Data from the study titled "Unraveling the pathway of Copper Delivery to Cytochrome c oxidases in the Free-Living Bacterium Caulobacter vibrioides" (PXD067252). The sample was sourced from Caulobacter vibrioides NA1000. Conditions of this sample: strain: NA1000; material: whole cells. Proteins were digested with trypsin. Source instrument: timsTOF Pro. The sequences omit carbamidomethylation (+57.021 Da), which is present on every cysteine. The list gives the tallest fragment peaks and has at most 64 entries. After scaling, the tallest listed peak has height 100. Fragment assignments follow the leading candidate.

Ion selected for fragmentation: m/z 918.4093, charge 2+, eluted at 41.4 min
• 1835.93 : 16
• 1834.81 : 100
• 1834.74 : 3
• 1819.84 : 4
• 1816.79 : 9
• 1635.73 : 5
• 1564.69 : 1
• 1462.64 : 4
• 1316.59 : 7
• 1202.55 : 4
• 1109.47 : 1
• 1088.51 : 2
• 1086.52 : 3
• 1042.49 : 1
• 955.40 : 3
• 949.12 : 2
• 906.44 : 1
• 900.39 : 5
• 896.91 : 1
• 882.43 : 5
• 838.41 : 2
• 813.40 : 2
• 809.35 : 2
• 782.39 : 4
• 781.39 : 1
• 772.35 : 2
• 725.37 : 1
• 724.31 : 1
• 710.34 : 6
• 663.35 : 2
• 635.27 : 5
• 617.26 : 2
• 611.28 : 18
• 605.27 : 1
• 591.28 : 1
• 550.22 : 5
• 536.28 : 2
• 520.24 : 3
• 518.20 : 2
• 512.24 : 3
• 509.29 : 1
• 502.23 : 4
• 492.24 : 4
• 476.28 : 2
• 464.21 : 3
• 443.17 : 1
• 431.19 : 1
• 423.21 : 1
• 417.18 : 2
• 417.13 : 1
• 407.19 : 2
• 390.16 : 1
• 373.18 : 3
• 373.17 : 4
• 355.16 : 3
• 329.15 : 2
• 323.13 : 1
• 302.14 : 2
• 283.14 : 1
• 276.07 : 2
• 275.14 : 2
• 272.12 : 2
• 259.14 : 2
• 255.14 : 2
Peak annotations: [(464.21, "y4"), (611.28, "y5"), (710.34, "y6"), (781.39, "y7"), (882.43, "y8"), (1086.52, "y10"), (1316.59, "y12"), (1564.69, "y14"), (1635.73, "y15"), (272.12, "b3"), (373.17, "b4"), (520.24, "b5"), (635.27, "b6"), (809.35, "y15-H2O^2+"), (355.16, "b4-H2O"), (502.23, "b5-H2O"), (617.26, "b6-H2O"), (492.24, "a5")]
Potential peptides: {"AEATFDN[+0.9840]GFTAVFDSSR": "99%"}
Elemental formula: C80H114N20O30
Precursor mass error: +1.7 ppm
Matched intensity: 26%
Bonds covered: 11 of 16
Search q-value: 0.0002
Order taken from the database: A1-E2, G8-F9, D14-R17